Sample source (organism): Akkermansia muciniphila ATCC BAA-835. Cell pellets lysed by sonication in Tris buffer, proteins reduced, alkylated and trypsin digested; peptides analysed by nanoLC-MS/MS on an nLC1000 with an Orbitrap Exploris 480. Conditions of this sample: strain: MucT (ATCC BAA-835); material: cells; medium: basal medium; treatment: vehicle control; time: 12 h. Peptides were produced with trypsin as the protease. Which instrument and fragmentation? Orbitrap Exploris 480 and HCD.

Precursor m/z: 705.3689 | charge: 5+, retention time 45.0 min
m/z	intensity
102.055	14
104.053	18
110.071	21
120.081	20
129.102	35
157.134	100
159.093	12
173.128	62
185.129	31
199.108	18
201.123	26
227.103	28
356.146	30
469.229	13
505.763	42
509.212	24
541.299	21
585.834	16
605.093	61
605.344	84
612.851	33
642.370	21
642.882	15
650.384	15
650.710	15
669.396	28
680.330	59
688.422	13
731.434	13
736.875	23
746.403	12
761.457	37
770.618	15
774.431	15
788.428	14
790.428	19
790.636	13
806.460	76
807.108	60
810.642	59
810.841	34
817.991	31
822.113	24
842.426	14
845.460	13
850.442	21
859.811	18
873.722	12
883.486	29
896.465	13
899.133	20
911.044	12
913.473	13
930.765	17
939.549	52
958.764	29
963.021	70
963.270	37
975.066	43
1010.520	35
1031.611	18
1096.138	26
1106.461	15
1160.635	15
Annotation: 612.851: y(10) 2+, 669.396: y(11) 2+ +L, 761.457: y(13) 2+ +LA, 817.991: y(14) 2+ +L, 911.044: y(15) 2+ +W, 939.549: y(16) 2+ +G, 975.066: y(17) 2+ +A, 650.384: y(17) 3+, 1031.611: y(18) 2+ +L, 1096.138: y(19) 2+ +E, 1160.635: y(20) 2+ +E, 806.460: y(21) 3+ +P, 1106.461: b(10), 509.212: b(9)-H2O 2+, 356.146: PEE internal, 469.229: PEEL internal, 102.055: imm. E, 104.053: imm. M, 110.071: imm. H, 159.093: imm. W
Peptide call: MEEKEETASAPEELAGWLLALGKTPHRLYPR
Confidence: 90%
Modified residues: none | Error: +3.0 ppm | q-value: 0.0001 | Protein's organism: Akkermansia muciniphila | Residues whose order the peaks leave open: M1-A10, L19-A20, G22-R31